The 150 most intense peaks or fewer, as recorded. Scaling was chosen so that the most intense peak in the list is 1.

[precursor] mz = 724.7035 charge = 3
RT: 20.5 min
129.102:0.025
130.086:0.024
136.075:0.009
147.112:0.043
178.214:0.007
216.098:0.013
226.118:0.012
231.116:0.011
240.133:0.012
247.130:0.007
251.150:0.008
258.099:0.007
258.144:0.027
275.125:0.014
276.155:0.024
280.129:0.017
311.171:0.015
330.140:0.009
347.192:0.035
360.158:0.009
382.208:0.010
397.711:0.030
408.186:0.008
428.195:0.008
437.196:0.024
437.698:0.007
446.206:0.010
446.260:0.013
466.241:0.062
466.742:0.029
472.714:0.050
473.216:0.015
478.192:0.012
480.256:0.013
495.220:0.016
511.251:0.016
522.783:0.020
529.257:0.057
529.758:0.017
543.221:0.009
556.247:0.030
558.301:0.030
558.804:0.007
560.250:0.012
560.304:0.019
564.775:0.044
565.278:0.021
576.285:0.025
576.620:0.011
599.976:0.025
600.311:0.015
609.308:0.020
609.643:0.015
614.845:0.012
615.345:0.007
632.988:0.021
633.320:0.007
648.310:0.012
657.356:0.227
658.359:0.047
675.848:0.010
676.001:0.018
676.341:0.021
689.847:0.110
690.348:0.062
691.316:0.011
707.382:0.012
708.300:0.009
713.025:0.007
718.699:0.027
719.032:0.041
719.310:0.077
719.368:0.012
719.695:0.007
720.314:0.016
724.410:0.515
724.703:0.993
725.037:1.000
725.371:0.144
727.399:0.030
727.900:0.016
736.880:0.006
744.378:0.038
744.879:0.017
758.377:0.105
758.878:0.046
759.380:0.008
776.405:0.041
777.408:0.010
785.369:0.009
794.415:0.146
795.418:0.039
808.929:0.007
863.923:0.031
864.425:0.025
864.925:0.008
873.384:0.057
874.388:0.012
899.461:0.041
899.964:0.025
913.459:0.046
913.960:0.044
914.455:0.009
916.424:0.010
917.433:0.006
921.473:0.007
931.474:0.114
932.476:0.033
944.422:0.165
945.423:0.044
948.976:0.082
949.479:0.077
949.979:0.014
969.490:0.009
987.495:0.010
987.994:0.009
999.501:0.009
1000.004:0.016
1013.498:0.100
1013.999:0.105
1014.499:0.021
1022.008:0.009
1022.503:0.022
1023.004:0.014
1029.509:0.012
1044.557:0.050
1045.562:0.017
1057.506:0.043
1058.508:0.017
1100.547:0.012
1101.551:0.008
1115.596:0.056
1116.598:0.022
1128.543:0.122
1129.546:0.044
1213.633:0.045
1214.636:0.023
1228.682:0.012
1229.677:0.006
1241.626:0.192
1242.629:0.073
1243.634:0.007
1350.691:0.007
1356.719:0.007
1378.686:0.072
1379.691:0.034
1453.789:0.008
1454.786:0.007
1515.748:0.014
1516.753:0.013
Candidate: (+42.01)-RDQNYPGAIAIHHPNVAEK, favoured, 65%
Fragment annotation:
725.037  p+++ M+1
724.703  p+++
657.356  y_6
1241.626  b_11
944.422  b_8
794.415  y_7
725.371  p+++ M+2
1128.543  b_10
931.474  y_8
689.847  b_12++
1013.999  b_18++ M+1
758.377  b_13++
1013.498  b_18++
948.976  b_17++
719.310  b_5
949.479  b_17++ M+1
1242.629  b_11 M+1
1378.686  b_12
466.241  y_8++
690.348  b_12++ M+1
873.384  b_7
529.257  b_9++
1115.596  y_10
472.714  b_8++
1044.557  y_9
658.359  y_6 M+1
758.878  b_13++ M+1
913.459  b_16++
1213.633  a_11
1129.546  b_10 M+1
564.775  b_10++
913.960  b_16++ M+1
945.423  b_8 M+1
1057.506  b_9
147.112  y_1
719.032  p-NH3+++
776.405  y_7-H2O
795.418  y_7 M+1
347.192  y_3
1379.691  b_12 M+1
932.476  y_8 M+1
863.923  b_15++
556.247  b_4
558.301  y_10++
727.399  y_14++
397.711  y_7++
466.742  y_8++ M+1
718.699  p-H2O+++
258.144  y_2-H2O
864.425  b_15++ M+1
129.102  y_1-H2O
276.155  y_2
130.086  y_1-NH3
437.196  b_7++
1214.636  a_11 M+1
1116.598  y_10 M+1
565.278  b_10++ M+1
1014.499  b_18++ M+2
522.783  y_9++
560.304  y_5
1045.562  y_9 M+1
529.758  b_9++ M+1
1058.508  b_9 M+1
720.314  b_5 M+1
727.900  y_14++ M+1
511.251  internal PNVAE
473.216  b_8++ M+1
311.171  internal PNV
275.125  internal HH
949.979  b_17++ M+2
1515.748  b_13
446.260  y_4
1516.753  b_13 M+1
1228.682  y_11
719.368  p-NH3+++ M+1
614.845  y_11++
874.388  b_7 M+1
226.118  internal PGA
1100.547  a_10
1029.509  a_9
691.316  a_5
987.495  y_18++
382.208  internal PNVA
777.408  y_7-H2O M+1
916.424  a_8
914.455  b_16++ M+2
987.994  y_18++ M+1
136.075  imm(Y)
360.158  b_5++
428.195  b_7-H2O++
759.380  b_13++ M+2
1101.551  a_10 M+1
251.150  internal IH
864.925  b_15++ M+2
1453.789  y_14
808.929  y_15++
1243.634  b_11 M+2
437.698  b_7++ M+1
921.473  y_17-NH3++
1350.691  a_12
558.804  y_10++ M+1
615.345  y_11++ M+1
247.130  internal HH-CO
1454.786  y_14 M+1
1229.677  y_11 M+1
917.433  a_8 M+1

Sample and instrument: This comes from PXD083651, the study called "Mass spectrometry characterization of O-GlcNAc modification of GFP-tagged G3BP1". The study's record names Homo sapiens and Rattus norvegicus. Sample details: strain: H9c2; material: cardiomyoblast cells, GFP-Trap eluate gel band; genotype: overexpression of human EGFP-G3BP1 (adenovirus); dose: MOI 50; time: 24 h after transduction; medium: DMEM with 10% fetal bovine serum; extract: GFP-Trap pull-down, in-gel trypsin digest; fraction: gel bands a-b (~79 kDa doublet). The peptides come from proteins digested with trypsin. Acquisition details: instrument Orbitrap Fusion Lumos, fragmentation HCD.